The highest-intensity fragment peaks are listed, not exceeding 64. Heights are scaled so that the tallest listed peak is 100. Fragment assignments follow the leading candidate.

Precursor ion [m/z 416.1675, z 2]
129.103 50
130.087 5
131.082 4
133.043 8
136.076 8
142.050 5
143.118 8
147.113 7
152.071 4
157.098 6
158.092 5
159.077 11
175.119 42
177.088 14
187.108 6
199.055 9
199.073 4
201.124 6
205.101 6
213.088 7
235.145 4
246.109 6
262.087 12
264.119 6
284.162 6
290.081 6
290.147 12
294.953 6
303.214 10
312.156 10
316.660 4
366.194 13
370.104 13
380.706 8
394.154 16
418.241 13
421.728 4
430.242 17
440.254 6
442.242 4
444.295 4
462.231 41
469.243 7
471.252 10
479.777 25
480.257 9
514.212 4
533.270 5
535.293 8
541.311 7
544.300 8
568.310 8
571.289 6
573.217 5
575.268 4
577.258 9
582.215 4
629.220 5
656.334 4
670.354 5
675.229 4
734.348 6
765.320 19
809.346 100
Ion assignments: no assignments
Best hit: unidentified
Neutral mass: 830.320 Da

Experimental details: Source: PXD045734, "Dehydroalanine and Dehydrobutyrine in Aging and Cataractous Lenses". Biological source: Homo sapiens. The sample: material: lens fiber cells; extract: urea-insoluble fraction. Protease used: trypsin. The fragmentation method was HCD, and the measurements were made on Q Exactive.